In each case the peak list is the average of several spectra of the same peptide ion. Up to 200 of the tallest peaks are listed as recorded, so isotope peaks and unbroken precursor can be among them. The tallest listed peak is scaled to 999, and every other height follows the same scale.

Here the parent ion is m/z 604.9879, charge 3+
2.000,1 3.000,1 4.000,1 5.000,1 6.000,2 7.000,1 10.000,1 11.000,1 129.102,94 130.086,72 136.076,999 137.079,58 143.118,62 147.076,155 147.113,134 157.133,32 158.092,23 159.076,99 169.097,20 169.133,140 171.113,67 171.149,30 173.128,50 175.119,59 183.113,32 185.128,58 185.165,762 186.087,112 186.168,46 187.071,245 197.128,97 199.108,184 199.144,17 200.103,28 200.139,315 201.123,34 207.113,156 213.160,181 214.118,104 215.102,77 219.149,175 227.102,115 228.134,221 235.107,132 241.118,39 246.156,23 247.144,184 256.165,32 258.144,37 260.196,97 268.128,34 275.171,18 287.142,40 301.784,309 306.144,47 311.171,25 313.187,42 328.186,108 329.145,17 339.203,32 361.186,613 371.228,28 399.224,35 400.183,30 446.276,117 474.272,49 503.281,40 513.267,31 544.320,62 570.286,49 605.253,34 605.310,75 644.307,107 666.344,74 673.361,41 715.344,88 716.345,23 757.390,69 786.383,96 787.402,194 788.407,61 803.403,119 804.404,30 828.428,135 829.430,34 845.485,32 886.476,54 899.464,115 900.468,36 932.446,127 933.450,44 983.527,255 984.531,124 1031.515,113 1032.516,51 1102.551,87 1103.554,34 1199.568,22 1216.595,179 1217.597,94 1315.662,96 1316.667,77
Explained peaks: 147.113 = y1, 260.196 = y2, 503.281 = y4, 666.344 = y5, 803.403 = y6, 932.446 = y7, 1031.515 = y8, 1102.551 = y9, 1216.595 = y10, 1315.662 = y11, 213.160 = b2, 328.186 = b3, 399.224 = b4, 129.102 = y1-18, 130.086 = y1-17, 371.228 = y3-18, 786.383 = y6-17, 1199.568 = y10-17, 185.165 = a2, 313.187 = VVN internal, 136.076 = imm(Y), 137.079 = imm(Y) isotope, 186.168 = a2 isotope, 804.404 = y6 isotope, 933.450 = y7 isotope, 1032.516 = y8 isotope, 1103.554 = y9 isotope, 1217.597 = y10 isotope, 1316.667 = y11 isotope
Rank 1: LVDAVVNAVEHYNEIK [0.99]
Calculated mass: 1811.9418 Da; Bond coverage: 13 of 15; Protein: Succinyl-diaminopimelate desuccinylase (dapE, P0AED7)

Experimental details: The sample originates from Escherichia coli. Fragmentation was carried out by HCD.